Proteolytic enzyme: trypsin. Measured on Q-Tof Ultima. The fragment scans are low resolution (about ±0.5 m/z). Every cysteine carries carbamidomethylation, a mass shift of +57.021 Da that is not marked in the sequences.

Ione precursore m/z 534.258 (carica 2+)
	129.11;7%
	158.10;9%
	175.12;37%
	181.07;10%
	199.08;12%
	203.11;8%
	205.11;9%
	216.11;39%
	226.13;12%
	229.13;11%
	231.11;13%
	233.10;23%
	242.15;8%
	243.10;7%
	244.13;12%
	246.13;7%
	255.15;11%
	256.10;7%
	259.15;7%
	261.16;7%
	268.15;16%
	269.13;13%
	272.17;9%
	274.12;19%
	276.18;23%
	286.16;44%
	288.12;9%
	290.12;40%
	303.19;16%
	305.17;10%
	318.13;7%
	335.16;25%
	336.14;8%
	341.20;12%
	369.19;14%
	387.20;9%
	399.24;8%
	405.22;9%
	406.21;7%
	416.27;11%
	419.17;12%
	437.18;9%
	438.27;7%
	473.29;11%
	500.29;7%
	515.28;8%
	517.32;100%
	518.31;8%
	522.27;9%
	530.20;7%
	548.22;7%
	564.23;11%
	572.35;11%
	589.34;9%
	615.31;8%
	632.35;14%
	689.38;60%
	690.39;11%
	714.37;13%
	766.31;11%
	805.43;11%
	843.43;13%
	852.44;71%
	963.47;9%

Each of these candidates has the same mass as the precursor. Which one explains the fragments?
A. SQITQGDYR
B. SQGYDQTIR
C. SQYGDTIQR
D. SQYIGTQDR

Result: C, SQYGDTIQR. Matching b and y ions: 5 for A, 7 for B, 9 for C and 5 for D.

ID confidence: 0.99
Assignments: 175.12 y1 | 303.19 y2 | 416.27 y3 | 517.32 y4 | 259.15 y4^2 | 632.35 y5 | 689.38 y6 | 852.44 y7 | 216.11 b2 | 158.10 y1-17 | 286.16 y2-17 | 399.24 y3-17 | 500.29 y4-17 | 615.31 y5-17 | 963.47 y8-17 | 199.08 b2-17 | 419.17 b4-17 | 518.31 y4 M+1 | 690.39 y6 M+1